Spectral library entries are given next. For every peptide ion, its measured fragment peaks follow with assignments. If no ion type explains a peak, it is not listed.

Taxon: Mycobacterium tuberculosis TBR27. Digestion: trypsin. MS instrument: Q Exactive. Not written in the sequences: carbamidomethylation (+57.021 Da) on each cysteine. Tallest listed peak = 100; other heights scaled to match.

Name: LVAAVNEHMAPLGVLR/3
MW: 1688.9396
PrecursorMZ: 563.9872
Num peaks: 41
143.082 3 internal AA
143.118 4 internal VA-CO
158.092 2 y1-NH3
171.113 5 internal VA
175.119 13 y1
185.165 100 a2
213.160 34 b2
214.119 6 internal VN
226.082 3 internal NE-H2O
242.150 10 internal VAA
244.093 5 internal NE
249.099 3 internal EH-H2O
267.109 4 internal EH
269.106 5 internal HM
271.177 3 y2-NH3
284.197 6 b3
288.203 5 y2
327.719 2 y6++
340.144 3 internal HMA
356.193 3 internal AAVN
363.141 3 internal NEH-H2O
381.152 6 internal NEH
444.293 7 y4
480.218 4 internal VNEH
497.286 17 y9++
557.376 3 y5
618.829 8 y11++
637.405 3 y6-NH3
654.429 52 y6
668.365 8 y12++
668.865 8 y12++ isotope
703.883 7 y13++
708.447 2 y7-NH3
725.466 53 y7
730.890 6 y14-NH3++
739.401 33 y14++
788.936 3 y15++
856.507 53 y8
993.566 29 y9
1122.608 7 y10
1236.653 9 y11
Match confidence: 0.99

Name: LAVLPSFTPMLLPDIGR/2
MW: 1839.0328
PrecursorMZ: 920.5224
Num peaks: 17
120.081 8 imm F
157.133 9 a2
167.082 7 internal PS-H2O
171.113 4 internal AV
175.119 7 y1
185.092 8 internal PS
185.128 70 b2
284.197 100 b3
342.182 5 internal PML
345.225 33 y3
433.207 7 internal PSFT
557.302 31 y5
1011.561 73 y9
1112.610 8 y10
1259.682 9 y11
1443.758 67 y13
1444.778 80 y13 isotope
Match confidence: 0.99

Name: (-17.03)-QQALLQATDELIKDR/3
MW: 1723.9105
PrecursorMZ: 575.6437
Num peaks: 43
157.133 6 internal AL-CO
172.108 3 internal QA-CO
175.119 19 y1
185.129 5 internal AL
199.180 6 internal LL-CO
200.103 3 internal QA
212.103 6 a2
217.082 4 internal TD
222.087 4 b2-H2O
223.071 3 b2-NH3
225.123 7 internal EL-H2O
227.176 3 internal LL
240.098 50 b2
242.150 20 internal LQ
243.131 3 internal EL
245.077 5 internal DE
283.140 10 a3
290.146 6 y2
311.135 100 b3
313.187 5 internal QAL
346.123 3 internal TDE
378.225 3 y6-H2O++
387.230 5 y6++
396.224 17 a4
418.241 18 y3
424.219 17 b4
444.743 3 y7++
495.266 8 y8++
521.777 3 y9-H2O++
530.785 21 y9++
531.322 15 y4
537.297 4 b5
585.809 24 y10-H2O++
586.304 40 y10-NH3++
594.813 9 y10++
644.409 13 y5
651.356 14 y11++
773.450 15 y6
888.478 14 y7
989.525 21 y8
1042.551 3 y9-H2O
1060.562 30 y9
1171.599 3 y10-NH3
Match confidence: 0.99